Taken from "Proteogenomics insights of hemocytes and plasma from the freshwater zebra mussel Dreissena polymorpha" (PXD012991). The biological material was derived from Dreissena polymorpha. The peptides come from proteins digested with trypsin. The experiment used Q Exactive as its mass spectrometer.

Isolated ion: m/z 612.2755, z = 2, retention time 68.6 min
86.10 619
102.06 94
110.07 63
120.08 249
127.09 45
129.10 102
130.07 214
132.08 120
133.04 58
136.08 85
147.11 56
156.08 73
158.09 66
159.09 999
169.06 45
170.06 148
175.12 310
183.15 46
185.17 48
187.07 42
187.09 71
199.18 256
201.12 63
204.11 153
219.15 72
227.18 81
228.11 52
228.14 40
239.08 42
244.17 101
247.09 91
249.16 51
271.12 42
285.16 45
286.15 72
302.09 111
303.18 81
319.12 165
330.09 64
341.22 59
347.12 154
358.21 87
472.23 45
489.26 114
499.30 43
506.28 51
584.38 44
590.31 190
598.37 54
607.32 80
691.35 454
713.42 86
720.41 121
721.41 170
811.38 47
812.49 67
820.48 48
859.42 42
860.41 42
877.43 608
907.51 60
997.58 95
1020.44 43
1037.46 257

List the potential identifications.
WC[Carbamidomethyl]WTTWQR [secure]

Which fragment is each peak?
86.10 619 unknown
102.06 94 unknown
110.07 63 unknown
120.08 249 unknown
127.09 45 unknown
129.10 102 unknown
130.07 214 unknown
132.08 120 unknown
133.04 58 immonium C(cam)
136.08 85 unknown
147.11 56 unknown
156.08 73 unknown
158.09 66 y(1)-NH3
159.09 999 immonium W
169.06 45 unknown
170.06 148 unknown
175.12 310 y(1)
183.15 46 unknown
185.17 48 unknown
187.07 42 unknown
187.09 71 unknown
199.18 256 unknown
201.12 63 unknown
204.11 153 unknown
219.15 72 unknown
227.18 81 unknown
228.11 52 unknown
228.14 40 unknown
239.08 42 unknown
244.17 101 unknown
247.09 91 unknown
249.16 51 unknown
271.12 42 unknown
285.16 45 unknown
286.15 72 y(2)-NH3
302.09 111 unknown
303.18 81 y(2)
319.12 165 a(2)
330.09 64 unknown
341.22 59 unknown
347.12 154 b(2)
358.21 87 unknown
472.23 45 y(3)-NH3
489.26 114 y(3)
499.30 43 unknown
506.28 51 unknown
584.38 44 unknown
590.31 190 y(4)
598.37 54 unknown
607.32 80 unknown
691.35 454 y(5)
713.42 86 unknown
720.41 121 unknown
721.41 170 unknown
811.38 47 unknown
812.49 67 unknown
820.48 48 unknown
859.42 42 y(6)-H2O
860.41 42 y(6)-NH3
877.43 608 y(6)
907.51 60 unknown
997.58 95 unknown
1020.44 43 y(7)-NH3
1037.46 257 y(7)